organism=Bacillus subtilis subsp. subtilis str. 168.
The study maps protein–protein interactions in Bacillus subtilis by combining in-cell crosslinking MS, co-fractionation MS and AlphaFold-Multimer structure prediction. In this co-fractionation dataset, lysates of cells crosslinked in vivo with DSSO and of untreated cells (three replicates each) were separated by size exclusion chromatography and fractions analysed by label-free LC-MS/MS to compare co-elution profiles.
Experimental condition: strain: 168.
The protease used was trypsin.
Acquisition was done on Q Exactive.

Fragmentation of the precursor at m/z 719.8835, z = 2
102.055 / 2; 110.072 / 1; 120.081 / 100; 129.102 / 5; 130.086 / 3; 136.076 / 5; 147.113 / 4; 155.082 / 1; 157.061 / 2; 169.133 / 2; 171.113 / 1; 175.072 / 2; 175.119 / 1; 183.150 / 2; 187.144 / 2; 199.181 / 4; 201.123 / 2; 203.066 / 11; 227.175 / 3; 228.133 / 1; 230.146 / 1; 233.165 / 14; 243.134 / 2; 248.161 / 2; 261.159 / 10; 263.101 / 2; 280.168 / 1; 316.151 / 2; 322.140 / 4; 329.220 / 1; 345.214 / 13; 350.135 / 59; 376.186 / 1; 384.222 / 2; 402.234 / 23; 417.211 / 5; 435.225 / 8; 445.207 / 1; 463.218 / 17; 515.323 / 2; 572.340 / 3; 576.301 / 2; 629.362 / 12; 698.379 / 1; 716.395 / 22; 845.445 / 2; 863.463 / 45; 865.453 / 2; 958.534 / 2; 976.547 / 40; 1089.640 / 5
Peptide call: SDFIIFSGGLGPTK 99%
Modifications: none | Molecular formula: C67H103N15O20 | Calculated monoisotopic mass: 1437.7504 Da | Precursor error: +1.4 ppm | Bond coverage: 12 of 13 | Protein match: Putative competence-damage inducible protein (cinA, P46323) | Protein positions: 64-77 | Taxon: Bacillus subtilis
Marked peaks: Imm-F 120.081 | y1-H2O 129.102 | y1-NH3 130.086 | y1 147.113 | int. GP 155.082 | int. GL 171.113 | a2 175.072 | int. II-CO 199.181 | b2 203.066 | int. II 227.175 | int. GGL 228.133 | int. FI-CO 233.165 | y2 248.161 | int. FI 261.159 | int. DF 263.101 | a3 322.140 | y3 345.214 | b3 350.135 | int. DFI 376.186 | y4-H2O 384.222 | y4 402.234 | a4 435.225 | b4-H2O 445.207 | b4 463.218 | y5 515.323 | y6 572.340 | b5 576.301 | y7 629.362 | y8-H2O 698.379 | y8 716.395 | y9-H2O 845.445 | y9 863.463 | y10-H2O 958.534 | y10 976.547 | y11 1089.640